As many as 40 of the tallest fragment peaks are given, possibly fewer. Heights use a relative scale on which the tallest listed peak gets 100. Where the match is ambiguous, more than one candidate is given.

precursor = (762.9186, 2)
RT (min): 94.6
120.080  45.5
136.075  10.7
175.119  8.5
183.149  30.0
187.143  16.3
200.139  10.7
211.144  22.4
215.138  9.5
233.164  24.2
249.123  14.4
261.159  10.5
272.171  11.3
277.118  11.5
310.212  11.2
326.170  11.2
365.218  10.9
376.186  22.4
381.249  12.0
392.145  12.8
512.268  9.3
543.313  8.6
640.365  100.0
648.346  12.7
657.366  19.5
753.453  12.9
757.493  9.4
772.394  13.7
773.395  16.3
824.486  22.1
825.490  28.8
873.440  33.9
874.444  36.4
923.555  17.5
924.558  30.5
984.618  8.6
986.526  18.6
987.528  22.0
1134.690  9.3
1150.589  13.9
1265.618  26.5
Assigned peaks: y(5)+ at 543.313, y(6)+ +P at 640.365, y(7)+ +L at 753.453, y(8)+ +A at 824.486, y(9)+ +V at 923.555, b(2)+ +FE at 277.118, b(3)+ +D at 392.145, b(7)+ at 772.394, a(2)+ at 249.123, PIV internal at 310.212, DPI internal at 326.170, PPAV internal at 365.218, PIVA internal at 381.249, Imm-F at 120.080
Call: FEDPIVALPPAVEK
Confidence: 99%
Other contenders: none
PTMs: none | Monoisotopic mass: 1523.8235 Da | Cleavages seen: 7 of 13 | Protein's organism: Arabidopsis thaliana | Observed mass: 1523.823 Da | Residues the ladder does not order: F1-E2, P4-I5, P10-K14

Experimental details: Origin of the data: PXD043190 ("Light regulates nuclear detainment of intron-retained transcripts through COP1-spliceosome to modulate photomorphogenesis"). Taxon: Arabidopsis thaliana. Proteolysis: trypsin. Precursors were fragmented using HCD; instrument: Orbitrap Fusion.